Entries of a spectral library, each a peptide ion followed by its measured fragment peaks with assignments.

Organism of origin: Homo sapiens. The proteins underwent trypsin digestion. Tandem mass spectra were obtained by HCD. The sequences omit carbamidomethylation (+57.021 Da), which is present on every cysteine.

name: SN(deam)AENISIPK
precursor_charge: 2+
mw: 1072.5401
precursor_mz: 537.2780
                n               m/z    intensidad [%]        asignación
=======================================================================
                1           244.165               100                y2
                2           159.113                33
                3           203.066                32                b2
                4           129.102                30            y1-H2O
                5           147.113                30                y1
                6           157.133                22
                7           800.450                17                y7
                8           226.154                16            y2-H2O
                9           218.149                15
               10           130.086                14            y1-NH3
               11           187.107                12
               12           159.076                12
               13           671.407                12                y6
               14           444.281                11                y4
               15           891.440                11
               16           274.103                11                b3
               17           628.302                11
               18           889.460                11
               19           201.123                10
               20           741.387                10
               21           102.055                10            imm(E)
               22           215.138                10
               23           246.108                 9                a3
               24           136.075                 9
               25           228.134                 9
               26           187.071                 8
               27           120.081                 8
               28           200.139                 8
               29           426.197                 8
               30           357.249                 7                y3
               31           260.196                 7
               32           175.119                 7
               33           201.087                 7
               34           185.128                 7
               35           197.128                 7
               36           256.092                 7            b3-H2O
               37           297.155                 6
               38           157.060                 6
               39           760.418                 6
               40           101.071                 6
               41           300.155                 6
               42           228.097                 6
               43           185.055                 6            b2-H2O
               44           244.092                 6
               45           871.489                 6                y8
               46           390.198                 6
               47           689.380                 5
               48           173.092                 5
               49           291.133                 5
               50           527.254                 5
               51           110.071                 5
               52           411.161                 5
               53           557.364                 5                y5
               54           273.123                 5
               55           408.187                 5
               56           663.328                 5
               57           385.134                 5            b4-H2O
               58           187.144                 5
               59           229.118                 5
               60           171.112                 4
               61           173.128                 4
               62           202.082                 4
               63           105.066                 4
               64           305.181                 4
               65           143.118                 4
               66           183.112                 4
               67           299.061                 4
               68           357.140                 4
               69           418.266                 4
               70           500.162                 4            b5-NH3
               71           410.238                 4
               72           243.134                 4
               73           539.281                 4
               74           141.065                 4
               75           133.043                 4
               76           115.050                 4
               77           316.150                 4
               78           682.265                 4
               79           618.347                 3
               80           312.154                 3
               81           612.261                 3            b6-H2O
               82           402.233                 3
               83           126.055                 3
               84           444.208                 3         int(ENIS)
               85           547.309                 3
               86           403.145                 3                b4
               87           199.107                 3
               88           613.245                 3            b6-NH3
               89           446.272                 3
               90           300.060                 3
               91           129.066                 3
               92           316.113                 3    int(N(deam)AE)
               93           173.055                 3
               94           310.115                 3
               95           311.170                 3
               96           155.081                 3
               97           225.123                 3
               98           213.087                 3
               99           390.725                 3
              100           263.139                 3
Match confidence: 99%